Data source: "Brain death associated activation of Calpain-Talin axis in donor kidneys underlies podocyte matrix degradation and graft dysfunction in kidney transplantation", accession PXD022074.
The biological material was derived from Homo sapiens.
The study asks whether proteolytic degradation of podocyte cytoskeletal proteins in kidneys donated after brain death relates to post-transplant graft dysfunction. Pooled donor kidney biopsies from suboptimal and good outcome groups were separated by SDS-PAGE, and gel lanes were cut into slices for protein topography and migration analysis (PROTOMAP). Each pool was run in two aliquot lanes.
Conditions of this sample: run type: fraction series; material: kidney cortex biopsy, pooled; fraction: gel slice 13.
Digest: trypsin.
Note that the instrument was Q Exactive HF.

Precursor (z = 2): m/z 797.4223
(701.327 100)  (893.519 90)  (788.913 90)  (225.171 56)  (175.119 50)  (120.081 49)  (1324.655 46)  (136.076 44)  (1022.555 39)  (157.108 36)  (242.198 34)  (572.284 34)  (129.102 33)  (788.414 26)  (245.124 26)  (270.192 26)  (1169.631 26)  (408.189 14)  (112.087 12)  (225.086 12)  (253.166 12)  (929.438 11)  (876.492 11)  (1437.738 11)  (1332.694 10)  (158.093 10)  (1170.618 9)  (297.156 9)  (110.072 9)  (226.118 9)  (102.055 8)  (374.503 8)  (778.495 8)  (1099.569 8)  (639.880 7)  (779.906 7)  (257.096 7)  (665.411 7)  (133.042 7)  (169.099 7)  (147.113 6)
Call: RIPQAVIDEFYSR
Confidence: very strong
Mods: none | Elemental formula: C72H112N20O21 | Calculated mass: 1592.8311 Da | Error: -0.7 ppm | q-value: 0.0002 | Protein: V-type proton ATPase subunit B, kidney isoform (ATP6V1B1, P15313) | Residues: 488-500 | Observed mass: 1592.830 Da | Residues the ladder does not order: P3-V6
Assignments:
(701.327 100) [y5]  (893.519 90) [b8]  (788.913 90) [precursor-NH3²⁺]  (225.171 56) [?]  (175.119 50) [y1]  (120.081 49) [immonium F]  (1324.655 46) [y11]  (136.076 44) [immonium Y]  (1022.555 39) [b9]  (157.108 36) [y1-H2O]  (242.198 34) [a2]  (572.284 34) [y4]  (129.102 33) [?]  (788.414 26) [precursor-H2O²⁺]  (245.124 26) [y2-NH3]  (270.192 26) [b2]  (1169.631 26) [b10]  (408.189 14) [y3-NH3]  (112.087 12) [immonium R-NH3]  (225.086 12) [?]  (253.166 12) [b2-NH3]  (929.438 11) [y7]  (876.492 11) [b8-NH3]  (1437.738 11) [y12]  (1332.694 10) [b11]  (158.093 10) [y1-NH3]  (1170.618 9) [?]  (297.156 9) [internal-PQA]  (110.072 9) [?]  (226.118 9) [internal-PQ]  (102.055 8) [immonium E]  (374.503 8) [?]  (778.495 8) [b7]  (1099.569 8) [?]  (639.880 7) [?]  (779.906 7) [?]  (257.096 7) [?]  (665.411 7) [b6]  (133.042 7) [?]  (169.099 7) [?]  (147.113 6) [?]